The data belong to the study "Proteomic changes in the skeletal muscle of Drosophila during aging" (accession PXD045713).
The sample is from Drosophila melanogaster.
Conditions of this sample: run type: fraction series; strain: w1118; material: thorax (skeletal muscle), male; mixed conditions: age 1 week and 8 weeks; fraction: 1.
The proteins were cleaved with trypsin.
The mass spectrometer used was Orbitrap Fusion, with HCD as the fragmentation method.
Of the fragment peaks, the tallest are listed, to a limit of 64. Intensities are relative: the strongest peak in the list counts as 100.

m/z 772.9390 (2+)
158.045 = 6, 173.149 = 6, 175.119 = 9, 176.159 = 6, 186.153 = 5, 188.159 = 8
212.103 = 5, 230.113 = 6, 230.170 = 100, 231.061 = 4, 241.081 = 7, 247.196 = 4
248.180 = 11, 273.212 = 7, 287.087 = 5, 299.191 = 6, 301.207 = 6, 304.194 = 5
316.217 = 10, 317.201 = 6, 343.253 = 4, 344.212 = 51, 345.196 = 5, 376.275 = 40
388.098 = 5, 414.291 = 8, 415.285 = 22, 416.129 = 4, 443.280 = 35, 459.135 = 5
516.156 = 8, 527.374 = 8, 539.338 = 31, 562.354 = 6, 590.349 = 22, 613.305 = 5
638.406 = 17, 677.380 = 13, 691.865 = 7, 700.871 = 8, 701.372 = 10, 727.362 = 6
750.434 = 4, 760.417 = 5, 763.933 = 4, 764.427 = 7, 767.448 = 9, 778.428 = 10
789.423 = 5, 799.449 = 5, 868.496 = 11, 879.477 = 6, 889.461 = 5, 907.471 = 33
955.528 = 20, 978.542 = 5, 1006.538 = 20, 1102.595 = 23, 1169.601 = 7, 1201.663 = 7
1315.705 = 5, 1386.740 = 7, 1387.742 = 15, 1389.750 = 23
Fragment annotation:
376.275,y1 +K(tmt)
539.338,y2 +Y
638.406,y3 +V
767.448,y4 +E
868.496,y5 +T
955.528,y6 +S
1102.595,y7 +F
1201.663,y8 +V
344.212,b1 +(tmt)-N
443.280,b2 +V
590.349,b3 +F
677.380,b4 +S
778.428,b5 +T
907.471,b6 +E
1006.538,b7 +V
1169.601,b8 +Y
760.417,b5-H2O
889.461,b6-H2O
316.217,a1
415.285,a2
562.354,a3
750.434,a5
879.477,a6
978.542,a7
763.933,parent-H2O++
764.427,parent-NH3++
230.170,tag ion
Call: (tmt)-NVFSTEVYK(tmt) (99%)
PTMs: a TMT 6/10/11-plex tag on the N-terminus and a TMT 6/10/11-plex tag on K9
Precursor error: -1.1 ppm
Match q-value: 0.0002
Protein: Emei (emei, Q9VTF5)
Residues: 457-465
Protein's organism: Drosophila melanogaster
Neutral mass: 1543.863 Da
Order not shown by the fragments: none